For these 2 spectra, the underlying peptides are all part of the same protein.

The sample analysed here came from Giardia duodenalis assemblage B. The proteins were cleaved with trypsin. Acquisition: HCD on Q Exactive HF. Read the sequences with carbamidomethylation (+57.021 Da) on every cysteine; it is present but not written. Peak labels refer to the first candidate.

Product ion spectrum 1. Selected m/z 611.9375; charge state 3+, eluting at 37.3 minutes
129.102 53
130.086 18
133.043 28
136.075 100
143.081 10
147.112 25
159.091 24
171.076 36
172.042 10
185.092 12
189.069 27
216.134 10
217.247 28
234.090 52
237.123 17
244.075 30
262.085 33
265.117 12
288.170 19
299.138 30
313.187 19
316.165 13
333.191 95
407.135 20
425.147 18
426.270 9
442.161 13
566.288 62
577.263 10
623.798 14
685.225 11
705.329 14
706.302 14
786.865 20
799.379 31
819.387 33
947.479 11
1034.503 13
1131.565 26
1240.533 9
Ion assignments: y(1) +K 147.112 | y(2) +W 333.191 | y(4) +ED 577.263 | y(5) +E 706.302 | y(6) +L 819.387 | y(7) +K 947.479 | y(8) +S 1034.503 | y(9) +P 1131.565 | y(9)^2 566.288 | y(10)^2 +D 623.798 | y(11)^2 +Y 705.329 | y(12)^2 +Y 786.865 | b(2) +CT 262.085 | b(3) +Y 425.147 | y(1)-H2O 129.102 | y(1)-NH3 130.086 | y(2)-NH3 316.165 | b(2)-H2O 244.075 | b(3)-H2O 407.135 | b(5)-H2O 685.225 | a(1) 133.043 | a(2) 234.090 | internal PS 185.092 | internal SK 216.134 | internal TY-CO 237.123 | internal TY 265.117 | internal PSK 313.187 | internal PSKL 426.270 | internal YYD 442.161 | imm(Y) 136.075 | imm(W) 159.091
Peptide: CTYYDPSKLEEDWK
Chance of being right: 99%
Could also be: -

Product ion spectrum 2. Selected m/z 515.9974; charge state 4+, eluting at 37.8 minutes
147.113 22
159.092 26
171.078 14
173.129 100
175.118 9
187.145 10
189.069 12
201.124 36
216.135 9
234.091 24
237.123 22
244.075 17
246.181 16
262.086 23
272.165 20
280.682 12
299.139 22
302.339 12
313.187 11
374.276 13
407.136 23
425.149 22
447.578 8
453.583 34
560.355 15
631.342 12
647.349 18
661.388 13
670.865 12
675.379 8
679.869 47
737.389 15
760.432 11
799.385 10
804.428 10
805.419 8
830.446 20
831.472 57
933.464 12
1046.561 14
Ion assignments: y(1) +K 147.113 | y(2) +V 246.181 | y(3) +K 374.276 | y(4) +W 560.355 | y(4)^2 280.682 | y(5) +D 675.379 | y(6) +E 804.428 | y(7) +E 933.464 | y(8) +L 1046.561 | y(10)^2 +SK 631.342 | y(11)^2 +P 679.869 | y(11)^3 453.583 | y(12)^2 +D 737.389 | b(2) +CT 262.086 | b(3) +Y 425.149 | y(4)-NH3^2 272.165 | y(11)-H2O^2 670.865 | b(2)-H2O 244.075 | b(3)-H2O 407.136 | a(2) 234.091 | internal SK 216.135 | internal PSK 313.187 | imm(W) 159.092
Peptide: CTYYDPSKLEEDWKVK
Chance of being right: 99%
Could also be: -

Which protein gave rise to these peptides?
Protein Translation Elongation Factor 1B subunitbeta (EF-1Bb)/1-gamma (QR46_0983, A0A132NY55).

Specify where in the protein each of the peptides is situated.
CTYYDPSKLEEDWK (282-295), CTYYDPSKLEEDWKVK (282-297).

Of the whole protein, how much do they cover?
Sequence coverage is 4% (16 of 401 residues).